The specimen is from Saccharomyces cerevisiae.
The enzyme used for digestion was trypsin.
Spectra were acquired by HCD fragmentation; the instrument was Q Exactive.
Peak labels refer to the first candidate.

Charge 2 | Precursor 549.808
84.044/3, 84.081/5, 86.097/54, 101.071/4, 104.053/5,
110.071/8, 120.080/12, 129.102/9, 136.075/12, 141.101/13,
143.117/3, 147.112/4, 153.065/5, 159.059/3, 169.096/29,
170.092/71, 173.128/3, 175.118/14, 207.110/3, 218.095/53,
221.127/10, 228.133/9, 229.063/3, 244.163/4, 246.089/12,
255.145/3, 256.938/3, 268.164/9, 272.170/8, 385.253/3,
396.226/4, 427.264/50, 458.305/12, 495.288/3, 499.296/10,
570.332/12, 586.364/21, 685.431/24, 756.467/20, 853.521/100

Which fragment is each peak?
m/z 175.118: y1
m/z 458.305: y4
m/z 586.364: y5
m/z 685.431: y6
m/z 756.467: y7
m/z 853.521: y8
m/z 427.264: y8^2
m/z 246.089: b2
m/z 229.063: b2-17
m/z 218.095: a2
m/z 141.101: int. PA-28
m/z 169.096: int. PA
m/z 228.133: int. VQ
m/z 268.164: int. PAV
m/z 495.288: int. PAVQV
m/z 84.044: Imm-Q-17
m/z 86.097: Imm-L/I
m/z 101.071: Imm-Q
m/z 104.053: Imm-M

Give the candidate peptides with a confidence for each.
NMPAVQVALR [99%]

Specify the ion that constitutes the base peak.
m/z 853.521 = y8; the last 8 residues (PAVQVALR), charge 1+.

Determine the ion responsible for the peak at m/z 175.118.
The signal at m/z 175.118 is annotated y1: the last residue (R), charge 1+.

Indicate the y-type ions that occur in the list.
y1, y4, y5, y6, y7 and y8.

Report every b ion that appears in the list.
b2.